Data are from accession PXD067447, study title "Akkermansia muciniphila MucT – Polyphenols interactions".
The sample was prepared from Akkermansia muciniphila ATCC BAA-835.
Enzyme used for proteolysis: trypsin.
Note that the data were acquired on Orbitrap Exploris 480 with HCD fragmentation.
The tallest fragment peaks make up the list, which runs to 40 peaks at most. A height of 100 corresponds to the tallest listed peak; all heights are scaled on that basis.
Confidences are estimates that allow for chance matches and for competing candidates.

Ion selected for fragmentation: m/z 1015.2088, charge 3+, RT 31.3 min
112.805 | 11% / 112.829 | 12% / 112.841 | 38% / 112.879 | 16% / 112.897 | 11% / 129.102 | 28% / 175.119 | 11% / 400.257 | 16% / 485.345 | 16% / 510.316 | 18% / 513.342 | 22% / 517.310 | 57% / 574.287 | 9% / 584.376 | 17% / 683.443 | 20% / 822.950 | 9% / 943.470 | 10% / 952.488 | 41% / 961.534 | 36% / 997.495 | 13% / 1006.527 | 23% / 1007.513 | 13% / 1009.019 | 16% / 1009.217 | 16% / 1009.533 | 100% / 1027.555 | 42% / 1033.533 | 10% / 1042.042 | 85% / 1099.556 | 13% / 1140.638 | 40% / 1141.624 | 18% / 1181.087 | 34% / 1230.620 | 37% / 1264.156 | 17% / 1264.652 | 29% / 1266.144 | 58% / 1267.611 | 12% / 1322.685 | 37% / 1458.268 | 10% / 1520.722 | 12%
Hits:
1. KGTLLAVYDIRYNHSGDLPANIDVGVSR | good
Mods: none | Elemental formula: C134H215N39O42 | Bonds covered: 12 of 27 | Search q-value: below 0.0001 | Protein's organism: Akkermansia muciniphila | Measured neutral mass: 3042.605 Da | Residues the ladder does not order: G2-L4, I10-H14, S15-D17, P19-D23, V24-S27
Assigned peaks: 1009.533 -> precursor-NH3 3+, 1042.042 -> y19 2+, 1266.144 -> y23 2+, 517.310 -> y5, 1027.555 -> y10, 952.488 -> b17 2+, 1140.638 -> y11, 1230.620 -> y22 2+, 1322.685 -> y24 2+, 961.534 -> b9, 1181.087 -> y21 2+, 1264.652 -> b23 2+ 13C, 513.342 -> b5, 683.443 -> b7, 584.376 -> b6, 1264.156 -> b23 2+, 400.257 -> b4, 485.345 -> a5, 1099.556 -> y20 2+, 175.119 -> y1, 1033.533 -> y19-NH3 2+, 1458.268 -> y27 2+, 822.950 -> b14 2+